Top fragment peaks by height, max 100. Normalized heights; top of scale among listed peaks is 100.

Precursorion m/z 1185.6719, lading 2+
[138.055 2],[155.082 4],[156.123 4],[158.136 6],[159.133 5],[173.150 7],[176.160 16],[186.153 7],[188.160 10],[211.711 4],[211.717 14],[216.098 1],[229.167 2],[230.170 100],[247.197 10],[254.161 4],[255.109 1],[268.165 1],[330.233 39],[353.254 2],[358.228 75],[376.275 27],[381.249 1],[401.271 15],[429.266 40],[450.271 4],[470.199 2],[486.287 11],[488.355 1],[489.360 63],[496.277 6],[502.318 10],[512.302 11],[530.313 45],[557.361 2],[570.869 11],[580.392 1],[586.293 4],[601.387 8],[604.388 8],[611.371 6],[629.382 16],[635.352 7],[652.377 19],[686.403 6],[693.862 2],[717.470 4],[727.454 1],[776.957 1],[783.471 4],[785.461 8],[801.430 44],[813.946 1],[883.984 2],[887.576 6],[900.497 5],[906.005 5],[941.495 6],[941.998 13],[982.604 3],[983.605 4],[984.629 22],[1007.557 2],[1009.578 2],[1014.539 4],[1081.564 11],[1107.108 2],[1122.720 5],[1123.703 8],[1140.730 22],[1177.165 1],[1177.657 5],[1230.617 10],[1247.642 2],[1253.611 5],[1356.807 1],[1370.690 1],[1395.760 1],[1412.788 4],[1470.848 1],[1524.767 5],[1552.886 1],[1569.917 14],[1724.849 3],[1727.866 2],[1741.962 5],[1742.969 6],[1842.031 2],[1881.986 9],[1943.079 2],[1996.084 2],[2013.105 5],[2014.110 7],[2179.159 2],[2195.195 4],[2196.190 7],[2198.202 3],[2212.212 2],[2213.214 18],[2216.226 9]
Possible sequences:
* (+229.16)-QATVGDVNTDRPGLLDLK(+229.16) | 0.99
Modified residues: a TMT 6/10/11-plex tag on the N-terminus and a TMT 6/10/11-plex tag on K18 | Calculated monoisotopic mass: 2369.3320 Da | Mass error: -1.2 ppm | Explained intensity: 71% | Bond coverage: 15 of 17 | Residues the ladder does not order: T9-D10, G13-L14
Fragment annotation: {"376.28": "y1", "489.36": "y2", "604.39": "y3", "717.47": "y4", "887.58": "y6", "984.63": "y7", "1140.73": "y8", "1356.81": "y10", "1470.85": "y11", "1569.92": "y12", "785.46": "y12^2", "1741.96": "y14", "2013.11": "y17", "358.23": "b1", "429.27": "b2", "530.31": "b3", "629.38": "b4", "686.40": "b5", "801.43": "b6", "900.50": "b7", "1014.54": "b8", "1230.62": "b10", "693.86": "b11^2", "883.98": "b15^2", "1881.99": "b16", "941.50": "b16^2", "1122.72": "y8-H2O", "1123.70": "y8-NH3", "1552.89": "y12-NH3", "1996.08": "y17-NH3", "512.30": "b3-H2O", "611.37": "b4-H2O", "330.23": "a1", "401.27": "a2", "502.32": "a3", "601.39": "a4", "1177.17": "prec-NH3^2", "155.08": "PG internal", "216.10": "NT internal", "254.16": "RP internal", "268.17": "PGL internal", "381.25": "PGLL internal", "496.28": "PGLLD internal", "230.17": "tag ion", "1742.97": "y14 iso1", "2014.11": "y17 iso1"}

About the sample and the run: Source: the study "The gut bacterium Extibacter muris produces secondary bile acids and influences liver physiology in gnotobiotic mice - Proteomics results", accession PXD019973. Sampled organism(s): Mus musculus. The sample: material: liver. Digestion enzyme: trypsin. Run on Q Exactive HF.